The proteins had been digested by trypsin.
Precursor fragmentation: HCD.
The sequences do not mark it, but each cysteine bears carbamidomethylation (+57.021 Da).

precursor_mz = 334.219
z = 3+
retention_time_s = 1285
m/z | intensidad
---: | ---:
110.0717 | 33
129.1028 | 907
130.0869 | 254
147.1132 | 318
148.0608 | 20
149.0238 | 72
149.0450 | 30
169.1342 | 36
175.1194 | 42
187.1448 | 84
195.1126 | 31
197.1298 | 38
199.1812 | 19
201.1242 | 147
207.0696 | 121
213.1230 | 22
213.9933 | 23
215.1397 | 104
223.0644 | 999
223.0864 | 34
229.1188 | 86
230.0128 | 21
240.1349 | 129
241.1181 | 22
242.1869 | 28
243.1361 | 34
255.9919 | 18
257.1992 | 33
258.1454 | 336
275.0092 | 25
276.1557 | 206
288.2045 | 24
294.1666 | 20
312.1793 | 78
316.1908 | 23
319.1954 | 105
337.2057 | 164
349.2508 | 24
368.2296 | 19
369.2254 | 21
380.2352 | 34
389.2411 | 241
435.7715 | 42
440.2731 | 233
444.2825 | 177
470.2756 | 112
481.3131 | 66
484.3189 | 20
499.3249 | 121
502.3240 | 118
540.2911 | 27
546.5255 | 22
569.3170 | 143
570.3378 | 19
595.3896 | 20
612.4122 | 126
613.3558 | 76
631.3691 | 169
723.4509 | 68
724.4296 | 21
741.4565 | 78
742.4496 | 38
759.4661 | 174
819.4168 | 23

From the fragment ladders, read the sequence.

Precursor m/z 334.219 at 3+ works out to 999.635 Da neutral mass.

y ions in order from the C-terminus, measured from water plus a proton (19.018):
y1 147.1132: +128.0954 = K
y2 276.1557: +129.0425 = E
y3 389.2411: +113.0854 = L/I
y4 502.3240: +113.0829 = L/I
y5 631.3691: +129.0451 = E
y6 759.4661: +128.0970 = K
Gap between the last y ion and the whole peptide (MH+): 241.18 = possibly K + L/I (order not shown)

b ions read from the N-terminal end; the starting point is a proton (1.007):
b2 242.1869: +241.1796 = possibly K + L/I (order not shown)
b4 499.3249: +257.1380 = possibly E + K, or R + T (order not shown)
b5 612.4122: +113.0873 = L/I
Spacing between the final b ion and MH+ minus water: 370.22 = a stretch of undetermined residues

Together the steps give [gap 241.1796]KELLEK, with each open stretch written as its mass. Leu and Ile weigh the same, so both are written L.

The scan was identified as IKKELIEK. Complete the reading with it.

IK accounts for the 241.1796 gap (calc. 241.179).
The whole peptide comes to 999.633 Da, against 999.635 measured.

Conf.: 0.99
Peaks accounted for:
* 129.1028 = y1-H2O
* 130.0869 = y1-NH3
* 147.1132 = y1
* 242.1869 = b2
* 258.1454 = y2-H2O
* 276.1557 = y2
* 316.1908 = y5^2
* 380.2352 = y6^2
* 389.2411 = y3
* 435.7715 = y7-NH3^2
* 444.2825 = y7^2
* 481.3131 = b4-H2O
* 484.3189 = y4-H2O
* 499.3249 = b4
* 502.3240 = y4
* 595.3896 = b5-NH3
* 612.4122 = b5
* 613.3558 = y5-H2O
* 631.3691 = y5
* 741.4565 = y6-H2O
* 759.4661 = y6